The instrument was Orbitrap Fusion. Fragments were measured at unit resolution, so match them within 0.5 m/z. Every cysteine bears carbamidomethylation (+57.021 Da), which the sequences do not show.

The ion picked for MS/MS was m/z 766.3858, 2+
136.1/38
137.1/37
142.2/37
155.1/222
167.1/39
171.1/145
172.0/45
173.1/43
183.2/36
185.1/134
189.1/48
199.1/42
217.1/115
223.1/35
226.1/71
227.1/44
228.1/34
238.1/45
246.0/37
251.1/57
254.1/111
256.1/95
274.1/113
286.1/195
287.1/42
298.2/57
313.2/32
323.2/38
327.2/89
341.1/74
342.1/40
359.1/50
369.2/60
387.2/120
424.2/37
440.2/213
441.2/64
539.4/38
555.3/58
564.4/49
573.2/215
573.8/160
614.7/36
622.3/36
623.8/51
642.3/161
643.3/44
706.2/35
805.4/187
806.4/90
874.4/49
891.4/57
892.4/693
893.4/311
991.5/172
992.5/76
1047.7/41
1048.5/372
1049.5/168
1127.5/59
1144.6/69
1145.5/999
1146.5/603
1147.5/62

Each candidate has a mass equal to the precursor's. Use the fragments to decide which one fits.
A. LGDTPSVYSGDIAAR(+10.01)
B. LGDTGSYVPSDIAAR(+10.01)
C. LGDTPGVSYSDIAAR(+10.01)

Pick C, LGDTPGVSYSDIAAR(+10.01). Matched b and y ions per candidate: 12 for A, 12 for B and 16 for C.

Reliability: very high
Annotated peaks:
y11: 1145.5
y8: 892.4
y11 13C: 1146.5
y10: 1048.5
y8 13C: 893.4
y11(2+): 573.2
y4: 440.2
b3: 286.1
y7: 805.4
y9: 991.5
y10 13C: 1049.5
y6: 642.3
b2: 171.1
y1: 185.1
b4: 387.2
y2: 256.1
y7 13C: 806.4
y3: 327.2
y9 13C: 992.5
y4 13C: 441.2
b4-H2O: 369.2
y11-H2O: 1127.5
y5: 555.3
y12(2+): 623.8
a4: 359.1
y8-H2O: 874.4
y2-H2O: 238.1
y6 13C: 643.3
y1-H2O: 167.1
imm Y: 136.1
b7-H2O: 622.3